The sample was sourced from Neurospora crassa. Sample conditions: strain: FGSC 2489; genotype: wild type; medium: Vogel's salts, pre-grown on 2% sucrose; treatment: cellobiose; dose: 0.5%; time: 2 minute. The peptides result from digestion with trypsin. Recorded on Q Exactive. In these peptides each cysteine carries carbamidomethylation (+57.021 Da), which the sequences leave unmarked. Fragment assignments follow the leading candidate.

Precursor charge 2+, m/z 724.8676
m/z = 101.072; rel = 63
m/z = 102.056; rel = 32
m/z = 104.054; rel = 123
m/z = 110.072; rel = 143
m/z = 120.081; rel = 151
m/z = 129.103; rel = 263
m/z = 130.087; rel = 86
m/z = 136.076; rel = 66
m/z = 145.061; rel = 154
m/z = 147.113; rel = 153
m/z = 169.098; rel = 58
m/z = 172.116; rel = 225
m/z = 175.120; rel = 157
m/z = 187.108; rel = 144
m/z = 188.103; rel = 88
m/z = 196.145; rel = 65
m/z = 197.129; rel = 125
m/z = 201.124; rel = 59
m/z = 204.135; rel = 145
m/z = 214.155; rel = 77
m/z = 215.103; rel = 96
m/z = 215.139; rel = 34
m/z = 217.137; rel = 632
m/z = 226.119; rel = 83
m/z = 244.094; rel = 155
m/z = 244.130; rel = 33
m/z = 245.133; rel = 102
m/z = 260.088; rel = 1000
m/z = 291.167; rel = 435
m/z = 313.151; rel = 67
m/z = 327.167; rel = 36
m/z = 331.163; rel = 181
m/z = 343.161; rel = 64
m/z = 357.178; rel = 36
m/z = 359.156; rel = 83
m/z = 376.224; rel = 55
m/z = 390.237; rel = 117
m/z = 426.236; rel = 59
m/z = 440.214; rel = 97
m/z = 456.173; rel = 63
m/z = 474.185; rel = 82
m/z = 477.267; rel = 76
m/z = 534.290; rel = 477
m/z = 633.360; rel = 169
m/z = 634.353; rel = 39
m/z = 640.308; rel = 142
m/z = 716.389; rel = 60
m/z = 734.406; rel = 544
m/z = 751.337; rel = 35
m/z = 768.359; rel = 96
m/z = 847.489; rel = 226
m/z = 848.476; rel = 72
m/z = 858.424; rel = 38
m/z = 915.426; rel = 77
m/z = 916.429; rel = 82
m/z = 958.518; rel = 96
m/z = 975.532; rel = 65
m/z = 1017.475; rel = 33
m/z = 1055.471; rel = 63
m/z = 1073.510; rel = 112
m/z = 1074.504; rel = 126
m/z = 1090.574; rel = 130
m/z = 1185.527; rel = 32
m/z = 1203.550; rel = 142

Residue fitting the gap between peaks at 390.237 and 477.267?
The gap equals 87.030 and corresponds to serine (S), which has a residue mass of 87.032.

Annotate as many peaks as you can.
b3 (260.09), y8 (734.41), y6 (534.29), y3 (291.17), y1-H2O (129.10), y9 (847.49), a4 (331.16), y7 (633.36), int(DQ) (244.09), b2 (145.06), y1 (147.11), y2 (204.14), y2-NH3 (187.11), y11 (1090.57), int(IT-H2O) (197.13), y4 (390.24), y10-NH3 (958.52), int(DV) (215.10), y1-NH3 (130.09), int(VGS-H2O) (226.12), b4 (359.16), b5 (474.19), y5 (477.27), int(VDQ) (343.16), imm. Q (101.07), b5-H2O (456.17), y8-H2O (716.39), int(TV) (201.12), int(DQI) (357.18), int(IT) (215.14), int(VGS) (244.13)

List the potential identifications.
SGDVDQITVGSVSGK
Estimated probability: 0.99